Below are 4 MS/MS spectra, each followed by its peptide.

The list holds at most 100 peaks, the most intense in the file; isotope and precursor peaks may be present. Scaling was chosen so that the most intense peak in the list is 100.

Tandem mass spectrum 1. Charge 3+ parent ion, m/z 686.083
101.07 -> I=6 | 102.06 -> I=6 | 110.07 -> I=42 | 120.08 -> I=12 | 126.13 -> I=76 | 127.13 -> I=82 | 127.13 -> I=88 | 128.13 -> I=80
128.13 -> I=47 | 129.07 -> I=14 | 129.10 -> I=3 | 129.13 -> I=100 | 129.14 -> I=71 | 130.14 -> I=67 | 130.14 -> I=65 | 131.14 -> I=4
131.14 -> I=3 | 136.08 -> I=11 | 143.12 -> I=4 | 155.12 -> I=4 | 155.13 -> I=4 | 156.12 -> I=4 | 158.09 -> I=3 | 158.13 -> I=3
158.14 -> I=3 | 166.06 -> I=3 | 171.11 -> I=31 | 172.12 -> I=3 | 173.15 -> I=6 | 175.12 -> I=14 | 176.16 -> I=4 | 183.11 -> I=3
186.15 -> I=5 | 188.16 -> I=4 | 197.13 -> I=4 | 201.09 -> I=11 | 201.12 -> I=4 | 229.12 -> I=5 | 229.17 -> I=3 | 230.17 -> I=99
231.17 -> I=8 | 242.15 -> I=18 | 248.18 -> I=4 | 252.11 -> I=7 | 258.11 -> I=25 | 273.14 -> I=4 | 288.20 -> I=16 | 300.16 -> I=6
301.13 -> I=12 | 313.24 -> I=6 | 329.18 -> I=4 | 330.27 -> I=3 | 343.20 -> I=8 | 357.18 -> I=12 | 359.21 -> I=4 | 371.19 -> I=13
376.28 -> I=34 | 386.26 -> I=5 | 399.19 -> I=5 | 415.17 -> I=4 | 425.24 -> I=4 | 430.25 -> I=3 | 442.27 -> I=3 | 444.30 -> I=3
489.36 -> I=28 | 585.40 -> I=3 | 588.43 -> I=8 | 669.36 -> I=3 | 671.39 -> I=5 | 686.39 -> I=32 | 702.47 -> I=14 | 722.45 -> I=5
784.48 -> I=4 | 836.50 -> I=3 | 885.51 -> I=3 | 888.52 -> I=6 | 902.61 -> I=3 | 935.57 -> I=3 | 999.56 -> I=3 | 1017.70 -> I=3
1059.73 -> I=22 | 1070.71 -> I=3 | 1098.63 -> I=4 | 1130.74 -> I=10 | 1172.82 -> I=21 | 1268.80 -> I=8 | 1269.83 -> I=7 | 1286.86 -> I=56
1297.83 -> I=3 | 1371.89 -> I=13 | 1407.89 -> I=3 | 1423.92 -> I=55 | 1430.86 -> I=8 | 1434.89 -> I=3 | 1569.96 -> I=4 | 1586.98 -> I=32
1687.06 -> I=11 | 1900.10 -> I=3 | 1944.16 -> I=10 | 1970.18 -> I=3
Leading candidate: IGAEVYHNLK[TMT6plex]NVIK[TMT6plex] [secure, 99%]
Formula: C89[13C]8H160N22[15N]2O24
Calculated monoisotopic mass: 2055.2246 Da
Protein match: Alpha-enolase (ENO1, P06733)
Annotation:
reporter	129.13
cleaved tag	230.17
reporter	127.13
reporter	127.13
reporter	128.13
reporter	126.13
reporter	129.14
reporter	130.14
reporter	130.14
y7	1286.86
y8	1423.92
reporter	128.13
imm(H)	110.07
y1	376.28
y9	1586.98
b2	171.11
y2	489.36
GAE internal	258.11
y5	1059.73
y6	1172.82
b3	242.15
y4	702.47
GA internal	129.07
b4	371.19
YH internal	301.13
GAEV internal	357.18
imm(Y)	136.08
AE internal	201.09
cleaved tag iso1	231.17
a4	343.20
y3	588.43
y7-NH3	1269.83
HN internal	252.11
imm(E)	102.06
GA-CO internal	101.07
AEV internal	300.16
HNLK[TMT6plex] internal	722.45
EV internal	229.12
y9-NH3	1569.96
reporter	131.14
YHN internal	415.17
EV-CO internal	201.12
YH-CO internal	273.14
a2	143.12
reporter	131.14
NLK[TMT6plex] internal	585.40
b2 iso1	172.12

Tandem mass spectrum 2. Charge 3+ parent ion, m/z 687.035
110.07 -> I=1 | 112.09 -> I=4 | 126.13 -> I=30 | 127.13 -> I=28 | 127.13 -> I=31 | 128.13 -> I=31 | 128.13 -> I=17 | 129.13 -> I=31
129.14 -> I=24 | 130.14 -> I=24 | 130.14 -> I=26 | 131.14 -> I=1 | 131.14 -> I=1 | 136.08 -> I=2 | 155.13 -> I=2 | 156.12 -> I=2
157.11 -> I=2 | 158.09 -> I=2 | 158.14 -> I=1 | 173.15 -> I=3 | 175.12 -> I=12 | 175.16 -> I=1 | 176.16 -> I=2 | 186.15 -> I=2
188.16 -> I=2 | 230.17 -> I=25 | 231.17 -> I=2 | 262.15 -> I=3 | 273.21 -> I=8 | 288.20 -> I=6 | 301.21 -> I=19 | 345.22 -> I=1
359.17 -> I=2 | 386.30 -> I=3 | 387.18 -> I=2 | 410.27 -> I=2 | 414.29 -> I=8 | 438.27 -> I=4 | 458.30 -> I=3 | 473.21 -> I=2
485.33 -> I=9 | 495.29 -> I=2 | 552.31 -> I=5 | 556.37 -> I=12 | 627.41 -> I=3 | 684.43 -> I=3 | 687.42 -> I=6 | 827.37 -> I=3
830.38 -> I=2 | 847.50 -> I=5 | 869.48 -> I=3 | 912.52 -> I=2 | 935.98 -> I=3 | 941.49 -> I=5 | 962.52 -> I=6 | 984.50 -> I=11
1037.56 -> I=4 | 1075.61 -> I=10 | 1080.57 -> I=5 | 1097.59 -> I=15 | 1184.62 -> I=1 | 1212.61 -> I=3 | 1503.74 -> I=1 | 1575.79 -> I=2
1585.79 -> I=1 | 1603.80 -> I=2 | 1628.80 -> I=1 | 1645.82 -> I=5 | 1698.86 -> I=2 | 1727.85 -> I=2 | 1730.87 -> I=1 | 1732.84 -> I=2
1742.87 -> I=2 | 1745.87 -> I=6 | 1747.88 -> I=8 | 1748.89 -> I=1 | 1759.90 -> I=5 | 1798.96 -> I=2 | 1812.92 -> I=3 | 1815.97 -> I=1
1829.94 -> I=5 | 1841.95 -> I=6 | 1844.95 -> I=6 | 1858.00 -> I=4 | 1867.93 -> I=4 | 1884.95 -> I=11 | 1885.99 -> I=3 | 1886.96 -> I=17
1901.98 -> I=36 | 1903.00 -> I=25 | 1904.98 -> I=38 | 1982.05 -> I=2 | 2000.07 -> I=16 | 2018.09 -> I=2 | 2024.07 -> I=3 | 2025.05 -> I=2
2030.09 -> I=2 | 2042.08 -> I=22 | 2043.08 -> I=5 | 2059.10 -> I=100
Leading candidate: [TMT6plex]-ALAAAGYDVEK[TMT6plex]NNSR plus a sodium ion in place of a proton (+21.982 Da), site not determined [probable, 90%]
Annotation:
precursor	2059.10
reporter	129.13
reporter	127.13
reporter	128.13
reporter	126.13
reporter	127.13
reporter	130.14
cleaved tag	230.17
reporter	130.14
reporter	129.14
b1	301.21
reporter	128.13
y7	1097.59
y1	175.12
b4	556.37
b3	485.33
b2	414.29
a1	273.21
b8	962.52
b7	847.50
y7-NH3	1080.57
y13	1645.82
imm(R-NH3)	112.09
y2	262.15
b5	627.41
b10	1212.61
a2	386.30
b6	684.43
cleaved tag iso1	231.17
y1-NH3	158.09
y4-NH3	473.21
y3-NH3	359.17
imm(Y)	136.08
y1-H2O	157.11
y13-NH3	1628.80
a10	1184.62
reporter	131.14
y11	1503.74
reporter	131.14

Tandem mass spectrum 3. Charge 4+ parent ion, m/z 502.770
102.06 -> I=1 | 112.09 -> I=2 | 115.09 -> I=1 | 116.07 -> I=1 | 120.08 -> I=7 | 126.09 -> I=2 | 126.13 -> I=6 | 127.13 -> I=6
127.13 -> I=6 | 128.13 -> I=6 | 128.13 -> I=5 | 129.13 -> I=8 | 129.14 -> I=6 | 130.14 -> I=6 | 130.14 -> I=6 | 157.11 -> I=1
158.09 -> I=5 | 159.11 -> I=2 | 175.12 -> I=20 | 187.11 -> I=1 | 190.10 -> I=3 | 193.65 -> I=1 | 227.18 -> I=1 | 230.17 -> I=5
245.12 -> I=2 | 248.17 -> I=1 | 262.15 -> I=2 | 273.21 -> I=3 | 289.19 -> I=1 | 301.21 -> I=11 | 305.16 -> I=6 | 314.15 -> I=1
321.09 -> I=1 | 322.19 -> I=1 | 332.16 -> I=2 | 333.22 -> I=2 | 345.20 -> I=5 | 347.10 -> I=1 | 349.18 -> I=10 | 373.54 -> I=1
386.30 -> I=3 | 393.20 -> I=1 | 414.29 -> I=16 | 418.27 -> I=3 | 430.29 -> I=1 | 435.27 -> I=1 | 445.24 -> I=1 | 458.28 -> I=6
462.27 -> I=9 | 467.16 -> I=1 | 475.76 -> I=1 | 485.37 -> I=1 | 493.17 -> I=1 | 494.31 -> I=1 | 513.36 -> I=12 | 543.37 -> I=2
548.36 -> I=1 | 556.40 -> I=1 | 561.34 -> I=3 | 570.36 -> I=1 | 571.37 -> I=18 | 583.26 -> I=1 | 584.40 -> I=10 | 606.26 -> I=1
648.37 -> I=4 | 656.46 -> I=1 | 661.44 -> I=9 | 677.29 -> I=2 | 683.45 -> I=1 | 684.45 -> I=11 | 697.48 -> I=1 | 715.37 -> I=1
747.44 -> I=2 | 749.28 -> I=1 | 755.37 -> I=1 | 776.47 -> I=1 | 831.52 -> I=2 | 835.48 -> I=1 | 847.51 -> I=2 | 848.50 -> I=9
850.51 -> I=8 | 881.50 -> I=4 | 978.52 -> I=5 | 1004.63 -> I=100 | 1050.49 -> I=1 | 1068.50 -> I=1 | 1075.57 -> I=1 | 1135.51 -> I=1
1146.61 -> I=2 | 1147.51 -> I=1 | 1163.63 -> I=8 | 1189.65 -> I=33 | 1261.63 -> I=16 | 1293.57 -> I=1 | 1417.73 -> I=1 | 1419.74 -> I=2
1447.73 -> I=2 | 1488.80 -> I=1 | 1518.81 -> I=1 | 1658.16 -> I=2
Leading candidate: [TMT6plex]-AIVAIENPADVSVISSR, carrying a calcium ion in place of two protons (+37.947 Da) at an undetermined site [probable, 90%]
Annotation:
y1	175.12
b10	1261.63
b2	414.29
b3	513.36
b1	301.21
b4	584.40
y3	349.18
y4	462.27
reporter	129.13
reporter	129.14
reporter	126.13
reporter	127.13
reporter	130.14
reporter	130.14
reporter	128.13
reporter	127.13
cleaved tag	230.17
reporter	128.13
y1-NH3	158.09
b7	978.52
y6	648.37
a2	386.30
a1	273.21
y5	561.34
imm(R-NH3)	112.09
b12	1447.73
y2	262.15
a12	1419.74
y7	747.44
y3-NH3	332.16
b9	1146.61
y2-NH3	245.12
y12-H2O	1293.57
b8	1075.57
a3	485.37
y1-H2O	157.11
b5	697.48
y4-NH3	445.24
a4	556.40

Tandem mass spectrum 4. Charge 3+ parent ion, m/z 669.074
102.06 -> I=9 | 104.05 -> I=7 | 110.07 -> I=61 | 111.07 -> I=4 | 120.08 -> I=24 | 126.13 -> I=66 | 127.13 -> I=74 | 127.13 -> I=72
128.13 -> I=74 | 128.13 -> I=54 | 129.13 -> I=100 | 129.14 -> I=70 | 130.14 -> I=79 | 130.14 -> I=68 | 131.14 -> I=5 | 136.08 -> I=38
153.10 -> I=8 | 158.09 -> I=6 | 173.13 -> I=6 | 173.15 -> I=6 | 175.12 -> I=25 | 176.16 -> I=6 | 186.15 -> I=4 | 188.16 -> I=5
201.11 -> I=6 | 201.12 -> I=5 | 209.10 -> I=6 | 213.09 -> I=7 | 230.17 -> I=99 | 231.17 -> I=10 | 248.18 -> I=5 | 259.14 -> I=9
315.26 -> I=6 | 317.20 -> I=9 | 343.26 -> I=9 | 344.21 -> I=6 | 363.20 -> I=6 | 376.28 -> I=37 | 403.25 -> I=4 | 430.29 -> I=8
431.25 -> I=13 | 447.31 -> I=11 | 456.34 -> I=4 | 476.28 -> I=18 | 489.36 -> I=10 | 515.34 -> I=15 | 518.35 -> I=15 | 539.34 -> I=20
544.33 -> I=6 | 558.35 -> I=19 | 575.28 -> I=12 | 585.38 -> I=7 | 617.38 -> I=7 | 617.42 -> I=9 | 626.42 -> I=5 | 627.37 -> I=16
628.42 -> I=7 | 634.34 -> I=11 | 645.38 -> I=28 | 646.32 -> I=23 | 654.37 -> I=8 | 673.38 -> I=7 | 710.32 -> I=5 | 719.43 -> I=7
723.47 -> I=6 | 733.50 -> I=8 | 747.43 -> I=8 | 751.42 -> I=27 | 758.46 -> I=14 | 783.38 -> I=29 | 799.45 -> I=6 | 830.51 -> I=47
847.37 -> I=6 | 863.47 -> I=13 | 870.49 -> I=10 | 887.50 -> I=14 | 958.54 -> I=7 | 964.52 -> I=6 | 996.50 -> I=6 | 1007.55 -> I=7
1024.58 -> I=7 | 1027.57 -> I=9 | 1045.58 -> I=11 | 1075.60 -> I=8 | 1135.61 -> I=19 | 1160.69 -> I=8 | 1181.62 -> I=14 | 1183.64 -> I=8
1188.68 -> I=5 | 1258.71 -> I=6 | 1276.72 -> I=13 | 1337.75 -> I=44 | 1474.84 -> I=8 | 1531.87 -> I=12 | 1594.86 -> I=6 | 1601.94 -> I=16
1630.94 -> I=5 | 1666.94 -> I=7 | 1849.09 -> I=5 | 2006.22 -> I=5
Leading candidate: [TMT6plex]-K[TMT6plex]QN[Deamidated]GMGLSIVAAK[TMT6plex] [probable, 90%]
Formula: C80[13C]12H160N19[15N]3O24S
Calculated monoisotopic mass: 2004.2010 Da
Protein match: Afadin (AFDN, P55196)
Annotation:
reporter	129.13
cleaved tag	230.17
reporter	130.14
reporter	128.13
reporter	127.13
reporter	127.13
reporter	129.14
reporter	130.14
reporter	126.13
reporter	128.13
b3	830.51
y1	376.28
y3	518.35
y2	447.31
cleaved tag iso1	231.17
y4	617.42
y2-NH3	430.29
b6	1075.60
a7	1160.69
imm(M)	104.05
b7	1188.68
reporter	131.14

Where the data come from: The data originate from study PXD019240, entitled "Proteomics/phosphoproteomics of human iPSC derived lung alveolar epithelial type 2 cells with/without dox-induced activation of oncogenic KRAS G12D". Species: Homo sapiens. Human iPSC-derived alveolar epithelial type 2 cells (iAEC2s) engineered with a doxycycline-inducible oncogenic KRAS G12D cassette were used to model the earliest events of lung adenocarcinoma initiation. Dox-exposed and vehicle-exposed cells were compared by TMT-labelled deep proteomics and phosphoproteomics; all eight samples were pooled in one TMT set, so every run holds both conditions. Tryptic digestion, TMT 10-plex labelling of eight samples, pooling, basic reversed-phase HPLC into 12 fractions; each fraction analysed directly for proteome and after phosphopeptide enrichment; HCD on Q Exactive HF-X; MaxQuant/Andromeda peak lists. Cleaved with trypsin. Measurements were performed with Q Exactive HF-X as the instrument. The peak lists were processed by MaxQuant, which moves fragments of known charge to their 1+ m/z.